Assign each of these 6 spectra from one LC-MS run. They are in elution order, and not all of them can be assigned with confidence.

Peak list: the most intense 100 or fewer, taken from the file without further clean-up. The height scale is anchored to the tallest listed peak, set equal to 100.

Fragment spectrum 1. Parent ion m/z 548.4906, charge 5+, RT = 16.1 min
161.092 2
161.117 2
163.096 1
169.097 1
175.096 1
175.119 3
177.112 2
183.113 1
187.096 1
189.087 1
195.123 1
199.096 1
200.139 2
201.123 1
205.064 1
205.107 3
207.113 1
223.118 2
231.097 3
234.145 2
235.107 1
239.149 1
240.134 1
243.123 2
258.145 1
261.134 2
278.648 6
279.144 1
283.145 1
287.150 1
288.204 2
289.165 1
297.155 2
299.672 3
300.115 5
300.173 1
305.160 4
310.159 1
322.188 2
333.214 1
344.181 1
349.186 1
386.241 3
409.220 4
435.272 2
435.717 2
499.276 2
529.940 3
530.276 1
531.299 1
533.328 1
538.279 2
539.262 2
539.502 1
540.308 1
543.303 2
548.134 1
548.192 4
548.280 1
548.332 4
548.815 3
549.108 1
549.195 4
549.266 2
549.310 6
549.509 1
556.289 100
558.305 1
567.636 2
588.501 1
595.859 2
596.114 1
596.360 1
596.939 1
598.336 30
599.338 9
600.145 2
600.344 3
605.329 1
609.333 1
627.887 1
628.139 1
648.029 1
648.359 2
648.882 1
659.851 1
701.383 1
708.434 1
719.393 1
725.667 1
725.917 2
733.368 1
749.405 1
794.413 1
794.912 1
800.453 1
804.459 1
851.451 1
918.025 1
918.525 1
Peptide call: NIRNM(+15.99)SVIAHVDHGKSTLTDSLVSK
ID confidence: possible
Alternative assignments: none close
Fragment assignments: 648.359 -> y6, 200.139 -> a2, 234.145 -> y2, 749.405 -> y7, 333.214 -> y3, 533.328 -> y5, 609.333 -> y12-H2O^2

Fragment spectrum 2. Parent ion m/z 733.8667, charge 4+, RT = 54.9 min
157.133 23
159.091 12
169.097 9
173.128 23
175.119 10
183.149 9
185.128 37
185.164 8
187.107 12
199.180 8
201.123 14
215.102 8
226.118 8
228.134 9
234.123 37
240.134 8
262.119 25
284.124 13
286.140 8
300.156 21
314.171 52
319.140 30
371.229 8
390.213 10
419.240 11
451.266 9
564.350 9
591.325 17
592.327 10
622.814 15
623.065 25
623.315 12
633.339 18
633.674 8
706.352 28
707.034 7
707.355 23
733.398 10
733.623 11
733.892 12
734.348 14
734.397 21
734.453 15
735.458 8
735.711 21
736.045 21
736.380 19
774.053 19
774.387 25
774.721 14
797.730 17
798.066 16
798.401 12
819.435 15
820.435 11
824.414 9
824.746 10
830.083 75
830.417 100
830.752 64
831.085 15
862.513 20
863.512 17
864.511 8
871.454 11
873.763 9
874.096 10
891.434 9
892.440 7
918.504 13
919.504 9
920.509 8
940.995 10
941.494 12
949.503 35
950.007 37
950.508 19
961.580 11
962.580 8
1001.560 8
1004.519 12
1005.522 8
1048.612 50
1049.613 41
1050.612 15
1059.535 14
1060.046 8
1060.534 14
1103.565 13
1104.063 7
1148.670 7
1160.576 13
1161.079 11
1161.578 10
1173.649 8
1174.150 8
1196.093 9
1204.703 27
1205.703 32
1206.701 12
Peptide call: LAEMPADSGYPAYLGARLASFYERAGR
ID confidence: probable
Alternative assignments: none close
Modified residues: none; Backbone bonds with an ion: 9 of 26; Organism: Drosophila melanogaster; Residues whose order the peaks leave open: L1-A2, S8-Y10, P11-S20, F21-G26
Fragment assignments: 830.417 -> y23^3 iso1, 830.083 -> y23^3, 830.752 -> y23^3 iso2, 314.171 -> b3, 185.128 -> b2, 950.007 -> y17^2 iso1, 949.503 -> y17^2, 774.387 -> y21^3 iso1, 157.133 -> a2, 736.045 -> y20^3 iso1, 735.711 -> y20^3, 300.156 -> y7^3, 774.053 -> y21^3, 736.380 -> y20^3 iso2, 950.508 -> y17^2 iso2, 633.339 -> y17^3, 797.730 -> y22^3, 798.066 -> y22^3 iso1, 831.085 -> y23^3 iso3, 774.721 -> y21^3 iso2, 284.124 -> int PAD, 1160.576 -> y21^2, 798.401 -> y22^3 iso2, 941.494 -> y17-NH3^2 iso1, 1161.079 -> y21^2 iso1, 874.096 -> y24^3 iso1, 1161.578 -> y21^2 iso2, 175.119 -> y1, 940.995 -> y17-NH3^2, 1196.093 -> y22^2, 873.763 -> y24^3, 633.674 -> y17^3 iso1
Further peaks fit a co-eluting peptide: IADVVYNASNNELVRTKTLVKNSIVVIDATPFR, 5+, precursor 732.81. Ions: 419.240 -> y3, 591.325 -> y5, 706.352 -> y6, 819.435 -> y7, 918.504 -> y8

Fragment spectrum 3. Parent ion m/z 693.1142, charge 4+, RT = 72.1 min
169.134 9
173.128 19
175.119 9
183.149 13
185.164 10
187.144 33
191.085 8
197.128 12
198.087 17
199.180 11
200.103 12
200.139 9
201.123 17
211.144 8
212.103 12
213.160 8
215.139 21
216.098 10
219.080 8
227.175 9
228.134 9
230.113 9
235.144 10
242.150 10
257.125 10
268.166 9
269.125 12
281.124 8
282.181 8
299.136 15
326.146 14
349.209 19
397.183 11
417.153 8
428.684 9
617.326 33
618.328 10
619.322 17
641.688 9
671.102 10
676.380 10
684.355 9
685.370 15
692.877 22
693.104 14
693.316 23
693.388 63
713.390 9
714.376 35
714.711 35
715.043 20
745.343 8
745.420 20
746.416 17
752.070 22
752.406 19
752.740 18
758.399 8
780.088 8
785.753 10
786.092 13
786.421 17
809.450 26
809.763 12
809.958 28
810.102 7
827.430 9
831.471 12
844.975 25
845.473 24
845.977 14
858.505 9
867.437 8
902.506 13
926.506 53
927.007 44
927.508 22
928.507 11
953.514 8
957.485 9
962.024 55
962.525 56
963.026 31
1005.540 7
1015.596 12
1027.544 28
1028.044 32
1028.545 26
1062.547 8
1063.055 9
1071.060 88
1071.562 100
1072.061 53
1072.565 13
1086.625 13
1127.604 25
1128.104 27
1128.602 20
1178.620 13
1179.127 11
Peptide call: AGAGSATLSMAYAGARFAGSLLKGLNGEK
ID confidence: confident
Alternative assignments: none close
Modified residues: none; Backbone bonds with an ion: 13 of 28; Organism: Drosophila melanogaster; Residues whose order the peaks leave open: A1-A3, S5-A6, G14-L21, G24-K29
Fragment assignments: 1071.562 -> y21^2 iso1, 1071.060 -> y21^2, 962.525 -> y19^2 iso1, 962.024 -> y19^2, 926.506 -> y18^2, 1072.061 -> y21^2 iso2, 927.007 -> y18^2 iso1, 714.711 -> y21^3 iso1, 714.376 -> y21^3, 617.326 -> y6, 187.144 -> int TL-CO, 1028.044 -> y20^2 iso1, 963.026 -> y19^2 iso2, 1027.544 -> y20^2, 809.958 -> y16^2 iso1, 1128.104 -> y22^2 iso1, 1028.545 -> y20^2 iso2, 809.450 -> y16^2, 844.975 -> y17^2, 1127.604 -> y22^2, 845.473 -> y17^2 iso1, 752.070 -> y22^3, 927.508 -> y18^2 iso2, 215.139 -> int TL, 715.043 -> y21^3 iso2, 1128.602 -> y22^2 iso2, 745.420 -> y7, 752.406 -> y22^3 iso1, 173.128 -> int LS-CO, 752.740 -> y22^3 iso2, 198.087 -> int AGS-H2O, 786.421 -> y23^3 iso2, 201.123 -> int LS, 685.370 -> y20^3, 326.146 -> b5-H2O, 845.977 -> y17^2 iso2, 1072.565 -> y21^2 iso3, 786.092 -> y23^3 iso1, 200.103 -> b3, 197.128 -> int TL-H2O, 199.180 -> int LL-CO, 397.183 -> b6-H2O, 257.125 -> b4, 618.328 -> y6 iso1, 785.753 -> y23^3, 216.098 -> int AGS, 858.505 -> y8, 200.139 -> int LN-CO, 641.688 -> y19^3, 1063.055 -> y21-NH3^2 iso1, 227.175 -> int LL, 228.134 -> int LN, 191.085 -> int SM-CO, 1062.547 -> y21-NH3^2, 953.514 -> y19-NH3^2, 219.080 -> int SM

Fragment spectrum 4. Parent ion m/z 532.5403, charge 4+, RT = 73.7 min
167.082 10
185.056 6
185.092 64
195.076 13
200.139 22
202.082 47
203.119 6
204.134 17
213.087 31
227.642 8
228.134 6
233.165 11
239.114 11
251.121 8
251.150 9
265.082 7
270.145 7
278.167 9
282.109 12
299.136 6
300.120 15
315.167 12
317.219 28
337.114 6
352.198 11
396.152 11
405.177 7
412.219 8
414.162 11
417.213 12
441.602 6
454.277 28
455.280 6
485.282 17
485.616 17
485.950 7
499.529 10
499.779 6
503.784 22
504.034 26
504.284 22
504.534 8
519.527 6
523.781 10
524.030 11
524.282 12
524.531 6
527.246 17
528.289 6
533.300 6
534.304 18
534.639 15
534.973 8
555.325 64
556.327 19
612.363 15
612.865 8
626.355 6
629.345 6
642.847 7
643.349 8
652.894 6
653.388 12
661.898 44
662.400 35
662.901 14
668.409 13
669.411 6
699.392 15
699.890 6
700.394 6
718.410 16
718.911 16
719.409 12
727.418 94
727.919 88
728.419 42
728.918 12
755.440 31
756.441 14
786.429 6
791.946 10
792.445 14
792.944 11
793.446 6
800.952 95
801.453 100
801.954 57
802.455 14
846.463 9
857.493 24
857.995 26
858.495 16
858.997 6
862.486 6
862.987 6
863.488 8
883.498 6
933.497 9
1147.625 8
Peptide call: DPSNLFMVRIAQSLTHLGK
ID confidence: confident
Alternative assignments: none close
Modified residues: none; Backbone bonds with an ion: 15 of 18; Organism: Drosophila melanogaster; Residues whose order the peaks leave open: R9-A11, G18-K19
Fragment assignments: 801.453 -> y14^2 iso1, 800.952 -> y14^2, 727.418 -> y13^2, 727.919 -> y13^2 iso1, 555.325 -> y5, 185.092 -> a2, 801.954 -> y14^2 iso2, 202.082 -> int SN, 661.898 -> y12^2, 728.419 -> y13^2 iso2, 662.400 -> y12^2 iso1, 755.440 -> y7, 213.087 -> b2, 317.219 -> y3, 454.277 -> y4, 504.034 -> y18^4 iso1, 857.995 -> y15^2 iso1, 857.493 -> y15^2, 200.139 -> int NL-CO, 504.284 -> y18^4 iso2, 503.784 -> y18^4, 556.327 -> y5 iso1, 527.246 -> b5, 485.282 -> y13^3, 485.616 -> y13^3 iso1, 204.134 -> y2, 858.495 -> y15^2 iso2, 718.911 -> y13-NH3^2, 718.410 -> y13-H2O^2, 300.120 -> b3, 612.363 -> y11^2, 802.455 -> y14^2 iso3, 756.441 -> y7 iso1, 792.445 -> y14-NH3^2, 662.901 -> y12^2 iso2, 668.409 -> y6, 195.076 -> b2-H2O, 719.409 -> y13-NH3^2 iso1, 282.109 -> b3-H2O, 653.388 -> y12-NH3^2, 315.167 -> int SNL, 728.918 -> y13^2 iso3, 396.152 -> b4-H2O, 414.162 -> b4, 352.198 -> int LTH, 792.944 -> y14-NH3^2 iso1, 239.114 -> int TH, 791.946 -> y14-H2O^2, 251.150 -> int HL, 278.167 -> y5^2, 227.642 -> y4^2, 612.865 -> y11^2 iso1, 504.534 -> y18^4 iso3, 412.219 -> int PSNL, 485.950 -> y13^3 iso2, 455.280 -> y4 iso1, 528.289 -> prec-NH3^4, 883.498 -> y8, 228.134 -> int NL, 669.411 -> y6 iso1, 441.602 -> y12^3, 299.136 -> int PSN, 858.997 -> y15^2 iso3, 793.446 -> y14-NH3^2 iso2, 652.894 -> y12-H2O^2

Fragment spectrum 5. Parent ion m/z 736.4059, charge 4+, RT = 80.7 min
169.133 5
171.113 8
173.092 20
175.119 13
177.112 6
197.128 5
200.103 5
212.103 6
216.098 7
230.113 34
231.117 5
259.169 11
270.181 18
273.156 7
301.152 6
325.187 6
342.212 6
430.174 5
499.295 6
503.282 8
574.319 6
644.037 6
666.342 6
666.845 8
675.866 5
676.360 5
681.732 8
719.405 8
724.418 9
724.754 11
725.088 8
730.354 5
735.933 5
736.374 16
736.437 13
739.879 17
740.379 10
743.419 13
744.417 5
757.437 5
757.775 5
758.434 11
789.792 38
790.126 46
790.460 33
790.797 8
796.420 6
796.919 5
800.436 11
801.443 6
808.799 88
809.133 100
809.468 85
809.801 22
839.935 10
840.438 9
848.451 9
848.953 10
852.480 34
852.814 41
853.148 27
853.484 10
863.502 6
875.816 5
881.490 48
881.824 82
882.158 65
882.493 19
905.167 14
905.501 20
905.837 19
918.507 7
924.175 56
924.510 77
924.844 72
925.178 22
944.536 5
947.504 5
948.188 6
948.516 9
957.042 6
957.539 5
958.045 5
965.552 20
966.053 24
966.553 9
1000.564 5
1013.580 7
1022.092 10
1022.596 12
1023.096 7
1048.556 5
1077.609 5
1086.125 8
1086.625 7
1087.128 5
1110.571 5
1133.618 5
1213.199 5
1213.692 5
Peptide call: TAGASMGPVQLGFVAGVILRERLPAFER
ID confidence: probable
Alternative assignments: none close
Modified residues: none; Backbone bonds with an ion: 12 of 27; Organism: Drosophila melanogaster; Residues whose order the peaks leave open: T1-A2, G12-F13, V14-E27
Fragment assignments: 809.133 -> y22^3 iso1, 808.799 -> y22^3, 809.468 -> y22^3 iso2, 881.824 -> y24^3 iso1, 924.510 -> y26^3 iso1, 924.844 -> y26^3 iso2, 882.158 -> y24^3 iso2, 924.175 -> y26^3, 881.490 -> y24^3, 790.126 -> y21^3 iso1, 852.814 -> y23^3 iso1, 789.792 -> y21^3, 852.480 -> y23^3, 230.113 -> b3, 790.460 -> y21^3 iso2, 853.148 -> y23^3 iso2, 966.053 -> y17^2 iso1, 809.801 -> y22^3 iso3, 925.178 -> y26^3 iso3, 173.092 -> b2, 965.552 -> y17^2, 905.501 -> y25^3 iso1, 882.493 -> y24^3 iso3, 905.837 -> y25^3 iso2, 270.181 -> int GVI, 905.167 -> y25^3, 175.119 -> y1, 1022.596 -> y18^2 iso1, 724.754 -> y19^3 iso1, 853.484 -> y23^3 iso3, 1022.092 -> y18^2, 724.418 -> y19^3, 966.553 -> y17^2 iso2, 725.088 -> y19^3 iso2, 171.113 -> int LG, 681.732 -> y18^3, 790.797 -> y21^3 iso3, 1086.125 -> y19^2, 1086.625 -> y19^2 iso1, 1013.580 -> y18-NH3^2, 273.156 -> a4, 216.098 -> int GAS, 1023.096 -> y18^2 iso2, 957.042 -> y17-NH3^2, 301.152 -> b4, 644.037 -> y17^3, 212.103 -> b3-H2O, 863.502 -> y15^2, 325.187 -> int PVQ, 200.103 -> int AGA, 197.128 -> int PV, 169.133 -> int PV-CO, 757.437 -> y20^3, 757.775 -> y20^3 iso1, 957.539 -> y17-NH3^2 iso1, 1077.609 -> y19-NH3^2, 231.117 -> b3 iso1, 958.045 -> y17-NH3^2 iso2, 1087.128 -> y19^2 iso2

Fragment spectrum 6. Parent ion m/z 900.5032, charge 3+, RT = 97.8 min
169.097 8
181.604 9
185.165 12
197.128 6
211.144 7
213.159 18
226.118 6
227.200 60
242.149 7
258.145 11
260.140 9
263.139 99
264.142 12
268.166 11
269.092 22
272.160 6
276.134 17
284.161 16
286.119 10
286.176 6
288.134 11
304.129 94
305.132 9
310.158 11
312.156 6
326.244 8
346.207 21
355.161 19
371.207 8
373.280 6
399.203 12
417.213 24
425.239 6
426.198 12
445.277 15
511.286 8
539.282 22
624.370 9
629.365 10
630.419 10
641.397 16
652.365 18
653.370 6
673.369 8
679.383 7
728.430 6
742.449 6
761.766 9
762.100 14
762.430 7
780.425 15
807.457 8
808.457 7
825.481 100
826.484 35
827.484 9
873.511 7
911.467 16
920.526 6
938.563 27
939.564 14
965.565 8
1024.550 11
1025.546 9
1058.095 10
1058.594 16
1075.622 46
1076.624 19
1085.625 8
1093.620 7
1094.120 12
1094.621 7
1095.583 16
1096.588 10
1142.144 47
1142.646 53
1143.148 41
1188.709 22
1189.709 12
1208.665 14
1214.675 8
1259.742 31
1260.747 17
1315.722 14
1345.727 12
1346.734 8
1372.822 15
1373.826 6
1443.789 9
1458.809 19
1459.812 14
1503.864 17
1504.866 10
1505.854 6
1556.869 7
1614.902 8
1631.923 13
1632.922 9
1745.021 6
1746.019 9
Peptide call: TW(+15.99)LPAGEALLQMIAIHLPSPVVAQK
ID confidence: confident
Alternative assignments: none close
Modified residues: oxidation on W2; Backbone bonds with an ion: 17 of 24; Organism: Drosophila melanogaster; Residues whose order the peaks leave open: T1-W2, G6-L9, P20-V21, A23-K25
Fragment assignments: 825.481 -> y8, 304.129 -> b2, 1142.646 -> y22^2 iso1, 1142.144 -> y22^2, 1075.622 -> y10, 1143.148 -> y22^2 iso2, 826.484 -> y8 iso1, 1259.742 -> y12, 938.563 -> y9, 417.213 -> b3, 539.282 -> int PAGEAL, 1188.709 -> y11, 346.207 -> y3, 1076.624 -> y10 iso1, 355.161 -> int PAGE, 276.134 -> a2, 1503.864 -> y14, 1260.747 -> y12 iso1, 1058.594 -> y10-NH3, 284.161 -> int SPV, 641.397 -> y6, 1372.822 -> y13, 445.277 -> y4, 762.100 -> y22^3 iso1, 939.564 -> y9 iso1, 1631.923 -> y15, 1189.709 -> y11 iso1, 426.198 -> int PAGEA, 1094.120 -> y21^2 iso1, 399.203 -> b3-H2O, 258.145 -> y2-NH3, 286.119 -> b2-H2O, 1058.095 -> y20^2, 1504.866 -> y14 iso1, 1632.922 -> y15 iso1, 761.766 -> y22^3, 305.132 -> b2 iso1, 624.370 -> y6-NH3, 1746.019 -> y16 iso1, 827.484 -> y8 iso2, 1614.902 -> y15-NH3, 169.097 -> int PA, 1094.621 -> y21^2 iso2, 211.144 -> int LP, 762.430 -> y22^3 iso2, 242.149 -> int LQ, 1093.620 -> y21^2, 1745.021 -> y16, 1373.826 -> y13 iso1, 226.118 -> int PAG, 728.430 -> y7, 197.128 -> int PV

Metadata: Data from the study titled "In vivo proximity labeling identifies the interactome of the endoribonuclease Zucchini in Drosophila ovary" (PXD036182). Taxon: Drosophila melanogaster. TurboID proximity labeling in Drosophila ovaries was used to map the proximal proteome of the piRNA biogenesis endoribonuclease Zucchini (Zuc). Biotinylated peptides from ovaries expressing Zuc-TurboID were compared with a control TurboID construct, here a nuclear export signal (NES) TurboID. Sample details: material: ovary; genotype: transgenic Zucchini-TurboID; treatment: bait: Zucchini-TurboID; extract: streptavidin-enriched biotinylated peptides. The peptides result from digestion with trypsin. How were the spectra acquired? On Orbitrap Eclipse, using HCD.